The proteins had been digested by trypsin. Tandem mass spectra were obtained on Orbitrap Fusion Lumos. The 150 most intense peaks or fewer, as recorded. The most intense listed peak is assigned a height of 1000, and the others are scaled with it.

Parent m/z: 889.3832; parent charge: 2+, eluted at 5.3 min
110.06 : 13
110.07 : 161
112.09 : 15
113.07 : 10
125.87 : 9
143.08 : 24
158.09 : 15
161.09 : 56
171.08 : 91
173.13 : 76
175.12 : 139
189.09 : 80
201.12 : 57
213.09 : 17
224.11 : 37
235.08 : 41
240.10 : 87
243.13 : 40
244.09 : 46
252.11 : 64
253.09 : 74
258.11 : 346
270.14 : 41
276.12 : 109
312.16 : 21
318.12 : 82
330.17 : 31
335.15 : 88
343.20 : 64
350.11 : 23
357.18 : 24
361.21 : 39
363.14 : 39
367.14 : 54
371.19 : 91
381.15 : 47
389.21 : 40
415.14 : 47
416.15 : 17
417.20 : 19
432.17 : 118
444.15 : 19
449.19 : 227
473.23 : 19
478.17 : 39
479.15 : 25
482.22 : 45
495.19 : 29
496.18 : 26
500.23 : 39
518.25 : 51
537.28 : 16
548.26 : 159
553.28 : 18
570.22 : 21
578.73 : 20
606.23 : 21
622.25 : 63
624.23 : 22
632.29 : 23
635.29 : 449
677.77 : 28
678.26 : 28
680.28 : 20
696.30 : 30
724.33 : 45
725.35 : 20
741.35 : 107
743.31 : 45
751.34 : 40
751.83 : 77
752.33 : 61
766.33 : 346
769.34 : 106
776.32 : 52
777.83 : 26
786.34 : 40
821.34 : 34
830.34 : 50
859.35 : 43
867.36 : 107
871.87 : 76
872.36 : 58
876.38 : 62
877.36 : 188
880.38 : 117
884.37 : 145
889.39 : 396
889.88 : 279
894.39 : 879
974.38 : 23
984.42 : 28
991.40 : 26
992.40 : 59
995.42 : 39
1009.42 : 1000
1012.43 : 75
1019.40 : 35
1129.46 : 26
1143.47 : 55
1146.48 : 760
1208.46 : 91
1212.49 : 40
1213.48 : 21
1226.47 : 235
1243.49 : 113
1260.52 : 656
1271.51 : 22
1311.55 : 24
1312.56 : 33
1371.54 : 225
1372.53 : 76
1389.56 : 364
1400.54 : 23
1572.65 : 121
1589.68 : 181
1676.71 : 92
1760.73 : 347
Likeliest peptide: TSSLENHDQMSVNC(+57.02)R (99%)
Modifications: carbamidomethylation on C14
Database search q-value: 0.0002
Precursor neutral mass: 1776.752 Da
Interpreted peaks: 1009.42 y8+, 894.39 y7+, 1146.48 y9+, 1260.52 y10+, 635.29 y5+, 1389.56 y11+, 258.11 b3-H2O+, 766.33 y6+, 449.19 y3+, 1371.54 y11-H2O+, 877.36 y7-NH3+, 1589.68 y13+, 110.07 immonium H, 548.26 y4+, 884.37 b8+, 175.12 y1+, 1572.65 y13-NH3+, 432.17 y3-NH3+, 880.38 parent-H2O++, 1243.49 y10-NH3+, 276.12 b3+, 741.35 a7+, 769.34 b7+, 1676.71 y14+, 371.19 b4-H2O+, 171.08 b2-H2O+, 335.15 y2+, 318.12 y2-NH3+, 189.09 b2+, 1372.53 y11-H2O+ isotope, 173.13 internal SL-CO, 1012.43 b9+, 253.09 internal HD, 252.11 internal NH, 622.25 y10-NH3++, 876.38 y7-H2O+, 752.33 b7-NH3+, 992.40 y8-NH3+, 201.12 internal SL, 161.09 a2+, 1143.47 b10+, 367.14 internal NHD, 518.25 b5+, 830.34 y14-NH3++, 381.15 internal ENH, 244.09 internal EN, 743.31 y12-NH3++, 243.13 internal LE, 389.21 b4+, 1212.49 b11-H2O+, 500.23 b5-H2O+, 363.14 internal ENH-H2O, 361.21 a4+, 224.11 internal NH-CO, 330.17 internal SLE, 495.19 internal NHDQ, 991.40 y8-H2O+, 1129.46 y9-NH3+, 496.18 internal ENHD, 357.18 internal LEN, 632.29 b6+, 312.16 internal SLE-H2O, 158.09 y1-NH3+, 112.09 immonium R-NH3